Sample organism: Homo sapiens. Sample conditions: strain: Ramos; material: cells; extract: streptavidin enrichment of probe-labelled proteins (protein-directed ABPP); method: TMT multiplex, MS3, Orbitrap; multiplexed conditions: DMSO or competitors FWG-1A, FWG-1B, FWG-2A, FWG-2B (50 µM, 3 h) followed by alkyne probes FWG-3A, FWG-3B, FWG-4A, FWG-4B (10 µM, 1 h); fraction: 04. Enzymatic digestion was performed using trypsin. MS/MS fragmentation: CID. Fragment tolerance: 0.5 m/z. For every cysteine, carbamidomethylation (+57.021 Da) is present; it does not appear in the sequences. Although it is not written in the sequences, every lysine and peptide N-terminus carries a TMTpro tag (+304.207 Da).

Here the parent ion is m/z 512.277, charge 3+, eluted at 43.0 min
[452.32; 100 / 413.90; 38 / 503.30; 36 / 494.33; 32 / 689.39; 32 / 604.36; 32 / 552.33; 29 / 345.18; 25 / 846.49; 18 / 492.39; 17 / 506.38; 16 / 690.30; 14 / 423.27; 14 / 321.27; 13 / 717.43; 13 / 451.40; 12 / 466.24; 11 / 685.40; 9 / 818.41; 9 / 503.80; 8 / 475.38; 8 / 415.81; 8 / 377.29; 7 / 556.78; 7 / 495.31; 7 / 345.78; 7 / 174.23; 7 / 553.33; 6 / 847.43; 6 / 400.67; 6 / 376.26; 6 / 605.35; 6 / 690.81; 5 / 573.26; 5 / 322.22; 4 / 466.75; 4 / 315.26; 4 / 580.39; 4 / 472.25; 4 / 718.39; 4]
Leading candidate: AVELEHETFR
ID confidence: secure
PTMs: only the fixed ones
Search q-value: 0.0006
Precursor neutral mass: 1533.809 Da
Fragment matches:
- y3, 423.27
- y4, 552.33
- y5, 689.39
- y5^2, 345.18
- y6, 818.41
- y7^2, 466.24
- y9^2, 580.39
- b1, 376.26
- b2, 475.38
- b3, 604.36
- b4, 717.43
- b5, 846.49
- b6^2, 492.39
- b7^2, 556.78
- precursor-H2O^3, 506.38
- y4 iso1, 553.33
- b3 iso1, 605.35
- y5 iso1, 690.30
- b4 iso1, 718.39
- b5 iso1, 847.43